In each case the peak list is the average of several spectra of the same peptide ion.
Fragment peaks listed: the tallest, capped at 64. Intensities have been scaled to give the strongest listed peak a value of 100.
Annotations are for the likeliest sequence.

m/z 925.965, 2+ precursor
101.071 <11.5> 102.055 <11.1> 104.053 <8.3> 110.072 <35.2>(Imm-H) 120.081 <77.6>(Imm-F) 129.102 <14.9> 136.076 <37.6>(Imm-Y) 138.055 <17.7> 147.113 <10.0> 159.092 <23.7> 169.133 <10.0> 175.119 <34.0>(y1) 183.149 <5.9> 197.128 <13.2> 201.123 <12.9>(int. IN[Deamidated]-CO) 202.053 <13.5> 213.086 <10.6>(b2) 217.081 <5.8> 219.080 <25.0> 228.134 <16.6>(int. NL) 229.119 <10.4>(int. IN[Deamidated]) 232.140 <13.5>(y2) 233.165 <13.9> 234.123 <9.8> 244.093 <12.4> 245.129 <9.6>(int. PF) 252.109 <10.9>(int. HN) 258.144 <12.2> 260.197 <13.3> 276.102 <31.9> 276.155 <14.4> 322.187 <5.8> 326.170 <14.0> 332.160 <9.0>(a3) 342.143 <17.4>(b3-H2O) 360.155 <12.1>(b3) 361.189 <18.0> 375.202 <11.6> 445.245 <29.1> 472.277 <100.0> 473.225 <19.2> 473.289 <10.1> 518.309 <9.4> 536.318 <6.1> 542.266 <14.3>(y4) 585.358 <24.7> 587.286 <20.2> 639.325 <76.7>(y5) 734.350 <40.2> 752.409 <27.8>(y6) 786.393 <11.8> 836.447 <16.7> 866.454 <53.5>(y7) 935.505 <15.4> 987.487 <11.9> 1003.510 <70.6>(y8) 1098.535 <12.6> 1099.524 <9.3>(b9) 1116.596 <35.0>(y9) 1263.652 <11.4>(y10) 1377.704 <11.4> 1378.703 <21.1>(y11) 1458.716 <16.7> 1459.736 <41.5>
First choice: Q[Gln->pyro-Glu]TFIN[Deamidated]FLHNLPFYGR 0.99
Elemental formula: C90H123N21O22 | Intensity explained: 46% | Cleavages seen: 12 of 14 | Protein match: UDP-N-acetylmuramate--L-alanine ligase (murC, P17952) | Protein positions: 212-226

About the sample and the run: The sample analysed here came from Escherichia coli. MS/MS fragmentation: HCD.